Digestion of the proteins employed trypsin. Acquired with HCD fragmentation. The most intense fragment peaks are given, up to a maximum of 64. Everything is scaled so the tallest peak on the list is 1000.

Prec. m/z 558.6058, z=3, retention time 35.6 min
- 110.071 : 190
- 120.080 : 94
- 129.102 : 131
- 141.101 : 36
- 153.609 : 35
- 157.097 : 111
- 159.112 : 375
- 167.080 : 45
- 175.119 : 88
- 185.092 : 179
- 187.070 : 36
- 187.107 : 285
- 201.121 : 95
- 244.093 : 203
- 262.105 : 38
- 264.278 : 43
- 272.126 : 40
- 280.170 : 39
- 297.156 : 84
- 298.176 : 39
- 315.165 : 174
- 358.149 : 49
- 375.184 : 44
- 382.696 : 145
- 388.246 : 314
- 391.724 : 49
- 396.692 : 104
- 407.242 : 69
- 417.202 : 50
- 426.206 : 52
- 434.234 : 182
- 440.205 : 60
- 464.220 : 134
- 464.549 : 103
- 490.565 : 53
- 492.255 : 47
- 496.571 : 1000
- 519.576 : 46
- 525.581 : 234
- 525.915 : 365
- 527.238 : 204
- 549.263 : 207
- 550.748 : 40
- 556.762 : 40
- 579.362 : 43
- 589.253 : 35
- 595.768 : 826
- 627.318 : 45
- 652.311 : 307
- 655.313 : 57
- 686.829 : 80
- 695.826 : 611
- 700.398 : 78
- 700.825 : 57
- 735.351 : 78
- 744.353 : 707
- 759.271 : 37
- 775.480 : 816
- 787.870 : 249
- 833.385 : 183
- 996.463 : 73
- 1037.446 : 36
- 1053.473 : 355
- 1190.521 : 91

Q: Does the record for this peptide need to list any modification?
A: Modifications to report: none.

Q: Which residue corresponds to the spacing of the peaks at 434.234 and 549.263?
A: The gap is 115.029, which matches aspartate (D), residue mass 115.027.

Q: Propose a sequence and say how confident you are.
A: VSPSIHGYHFDTASR 0.99

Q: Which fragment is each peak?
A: [(175.12, "y1"), (434.23, "y4"), (549.26, "y5"), (833.39, "y7"), (417.20, "y7 2+"), (1053.47, "y9"), (527.24, "y9 2+"), (1190.52, "y10"), (595.77, "y10 2+"), (652.31, "y11 2+"), (695.83, "y12 2+"), (464.22, "y12 3+"), (744.35, "y13 2+"), (496.57, "y13 3+"), (787.87, "y14 2+"), (525.58, "y14 3+"), (187.11, "b2"), (735.35, "y13-H2O 2+"), (159.11, "a2"), (157.10, "int(SP-CO)"), (167.08, "int(SP-H2O)"), (185.09, "int(SP)"), (201.12, "int(SI)"), (272.13, "int(SPS)"), (298.18, "int(PSI)"), (358.15, "int(HGY)"), (492.26, "int(PSIHG)"), (110.07, "H immonium"), (120.08, "F immonium"), (525.92, "y14 3+ 13C")]